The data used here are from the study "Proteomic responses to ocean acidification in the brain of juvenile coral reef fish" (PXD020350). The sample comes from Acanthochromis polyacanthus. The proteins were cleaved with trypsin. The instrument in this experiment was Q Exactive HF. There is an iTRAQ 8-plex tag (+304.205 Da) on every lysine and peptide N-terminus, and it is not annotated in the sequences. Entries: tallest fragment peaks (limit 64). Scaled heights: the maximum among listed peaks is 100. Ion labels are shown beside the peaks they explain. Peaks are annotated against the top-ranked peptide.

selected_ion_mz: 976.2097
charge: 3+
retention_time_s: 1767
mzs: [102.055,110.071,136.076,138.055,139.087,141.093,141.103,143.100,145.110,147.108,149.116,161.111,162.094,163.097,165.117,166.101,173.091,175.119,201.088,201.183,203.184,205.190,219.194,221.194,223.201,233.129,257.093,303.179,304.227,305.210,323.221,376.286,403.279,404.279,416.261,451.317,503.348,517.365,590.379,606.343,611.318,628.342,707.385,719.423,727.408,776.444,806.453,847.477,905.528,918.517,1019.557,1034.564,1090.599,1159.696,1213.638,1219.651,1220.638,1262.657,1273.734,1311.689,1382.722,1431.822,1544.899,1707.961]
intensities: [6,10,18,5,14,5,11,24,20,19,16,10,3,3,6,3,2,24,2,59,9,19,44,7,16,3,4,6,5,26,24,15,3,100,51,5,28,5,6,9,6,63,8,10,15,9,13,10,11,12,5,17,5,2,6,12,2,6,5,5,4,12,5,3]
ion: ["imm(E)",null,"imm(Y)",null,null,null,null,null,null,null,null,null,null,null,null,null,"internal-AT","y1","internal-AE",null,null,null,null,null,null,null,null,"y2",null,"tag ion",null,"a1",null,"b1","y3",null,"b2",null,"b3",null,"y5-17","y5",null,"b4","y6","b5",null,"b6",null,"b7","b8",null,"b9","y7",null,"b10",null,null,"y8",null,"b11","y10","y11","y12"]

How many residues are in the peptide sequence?
The peptide has 22 residues.

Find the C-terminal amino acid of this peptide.
It is arginine (R).

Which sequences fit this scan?
1) VVSEGAATAEYLGTNKVPDLQR [99%]

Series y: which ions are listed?
y1, y2, y3, y5, y6, y7, y8, y10, y11 and y12.

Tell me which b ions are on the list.
b1, b2, b3, b4, b5, b6, b7, b8, b9, b10 and b11.